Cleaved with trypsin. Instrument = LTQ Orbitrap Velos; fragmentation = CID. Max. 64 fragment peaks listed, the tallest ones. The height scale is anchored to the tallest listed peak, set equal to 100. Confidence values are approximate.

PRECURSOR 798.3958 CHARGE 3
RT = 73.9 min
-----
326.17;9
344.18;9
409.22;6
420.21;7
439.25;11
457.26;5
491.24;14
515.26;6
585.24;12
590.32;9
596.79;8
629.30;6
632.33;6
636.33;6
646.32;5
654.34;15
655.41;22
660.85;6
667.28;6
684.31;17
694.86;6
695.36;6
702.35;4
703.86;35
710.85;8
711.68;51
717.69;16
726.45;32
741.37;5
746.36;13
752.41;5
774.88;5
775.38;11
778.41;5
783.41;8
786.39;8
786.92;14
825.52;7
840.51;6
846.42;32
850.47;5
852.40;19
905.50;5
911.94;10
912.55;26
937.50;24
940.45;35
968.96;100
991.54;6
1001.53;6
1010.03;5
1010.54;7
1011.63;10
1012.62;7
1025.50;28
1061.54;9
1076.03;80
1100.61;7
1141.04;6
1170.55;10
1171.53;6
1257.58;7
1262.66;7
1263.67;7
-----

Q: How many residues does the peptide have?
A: Number of residues: 22.

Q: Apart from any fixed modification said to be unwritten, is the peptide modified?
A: No modification to report.

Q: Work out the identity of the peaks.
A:
- y7++, 409.22
- y9++ +PD, 515.26
- y10++ +Y, 596.79
- y11++ +V, 646.32
- y12++ +E, 710.85
- y13++ +A, 746.36
- y15++ +VT, 846.42
- y16++ +M, 911.94
- y17++ +G, 940.45
- y18++ +G, 968.96
- y19++ +L, 1025.50
- y20++ +T, 1076.03
- y20+++, 717.69
- b3 +IET, 344.18
- b4 +L, 457.26
- b7 +GGM, 702.35
- b3-H2O, 326.17
- b4-H2O, 439.25
- b8-H2O, 783.41

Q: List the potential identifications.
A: IETLGGMVTAEVYPDASNRVDR - very high